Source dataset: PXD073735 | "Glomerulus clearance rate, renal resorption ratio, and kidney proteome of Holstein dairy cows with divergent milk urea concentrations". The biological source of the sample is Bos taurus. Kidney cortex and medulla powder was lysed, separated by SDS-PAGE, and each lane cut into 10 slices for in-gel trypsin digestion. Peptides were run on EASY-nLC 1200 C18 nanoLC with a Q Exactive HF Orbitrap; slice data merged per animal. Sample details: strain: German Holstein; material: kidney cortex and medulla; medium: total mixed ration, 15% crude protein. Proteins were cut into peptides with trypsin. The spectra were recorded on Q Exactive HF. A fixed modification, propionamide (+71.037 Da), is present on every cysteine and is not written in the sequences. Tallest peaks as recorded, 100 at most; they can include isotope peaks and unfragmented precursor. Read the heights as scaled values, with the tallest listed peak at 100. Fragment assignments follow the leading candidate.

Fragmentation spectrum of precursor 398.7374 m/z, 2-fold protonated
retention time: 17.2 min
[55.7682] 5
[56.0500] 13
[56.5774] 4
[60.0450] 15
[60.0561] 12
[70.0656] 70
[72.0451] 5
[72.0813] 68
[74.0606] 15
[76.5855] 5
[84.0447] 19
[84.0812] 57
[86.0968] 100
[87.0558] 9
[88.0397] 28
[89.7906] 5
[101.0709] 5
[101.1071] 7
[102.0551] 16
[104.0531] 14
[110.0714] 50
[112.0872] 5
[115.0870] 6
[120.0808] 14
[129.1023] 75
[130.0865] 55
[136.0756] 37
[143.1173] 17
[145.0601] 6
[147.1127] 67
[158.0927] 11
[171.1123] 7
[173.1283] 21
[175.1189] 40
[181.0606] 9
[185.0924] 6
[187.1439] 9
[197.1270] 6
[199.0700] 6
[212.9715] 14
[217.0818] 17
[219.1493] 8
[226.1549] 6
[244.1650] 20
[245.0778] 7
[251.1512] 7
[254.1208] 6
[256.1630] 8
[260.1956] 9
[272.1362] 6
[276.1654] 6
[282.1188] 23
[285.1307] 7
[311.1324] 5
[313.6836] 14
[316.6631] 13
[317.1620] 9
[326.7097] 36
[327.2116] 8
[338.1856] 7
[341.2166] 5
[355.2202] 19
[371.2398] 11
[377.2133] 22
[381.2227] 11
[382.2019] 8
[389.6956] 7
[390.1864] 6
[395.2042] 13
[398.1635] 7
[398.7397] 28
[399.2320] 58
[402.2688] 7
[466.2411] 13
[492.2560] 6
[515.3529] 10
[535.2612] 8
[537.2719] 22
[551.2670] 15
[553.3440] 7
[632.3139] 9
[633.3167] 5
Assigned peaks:
y1 147.11
y2 260.20
y4 402.27
y5 515.35
y6^2+ 326.71
y7^2+ 355.22
b2 145.06
b3 282.12
b4 395.20
b5 466.24
b6 537.27
y1-H2O 129.10
y1-NH3 130.09
a1 60.05
a3 254.12
internal LAA 256.16
immonium K-NH3 84.08
immonium L/I 86.10
immonium K 101.11
immonium H 110.07
y6^2+ 13C 327.21
Rank 1: SGHLAALK [0.99]
Modifications: none; Molecular formula: C35H61N11O10; Calculated monoisotopic mass: 795.4603 Da; Mass error: -0.1 ppm; Intensity explained: 42%; Bond coverage: 7 of 7; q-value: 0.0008; Protein: Aminopeptidase N (ANPEP, P79098); Position in protein: 130-137; Measured neutral mass: 795.460 Da; Residues whose order the peaks leave open: none